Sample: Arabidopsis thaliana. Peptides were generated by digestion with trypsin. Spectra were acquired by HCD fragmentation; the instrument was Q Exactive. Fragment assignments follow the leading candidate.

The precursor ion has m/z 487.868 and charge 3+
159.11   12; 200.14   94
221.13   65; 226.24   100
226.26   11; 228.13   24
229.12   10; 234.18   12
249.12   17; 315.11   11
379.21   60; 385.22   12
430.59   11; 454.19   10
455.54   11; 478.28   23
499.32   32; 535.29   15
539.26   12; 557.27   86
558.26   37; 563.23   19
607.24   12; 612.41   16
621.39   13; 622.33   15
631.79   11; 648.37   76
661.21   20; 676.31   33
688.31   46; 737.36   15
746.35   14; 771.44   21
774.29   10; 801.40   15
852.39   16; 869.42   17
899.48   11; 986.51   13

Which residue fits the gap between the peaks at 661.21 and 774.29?
Observed 113.08, residue mass 113.08, matched to leucine or isoleucine (L/I).

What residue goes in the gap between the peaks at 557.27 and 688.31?
Gap 131.04: methionine (M), residue mass 131.04.

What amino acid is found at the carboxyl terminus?
Lysine [K].

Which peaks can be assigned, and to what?
221.13 a2; 249.12 b2; 385.22 y3; 454.19 y11+++; 539.26 y5-H2O; 557.27 y5; 558.26 y10-H3PO4++; 563.23 b5-H3PO4; 607.24 y10++; 631.79 y11-H3PO4++; 661.21 b5; 676.31 b6-H3PO4; 688.31 y6; 774.29 b6; 801.40 y7

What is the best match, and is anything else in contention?
  TFS[Phospho]MNLMGDHTK (prob. 99%)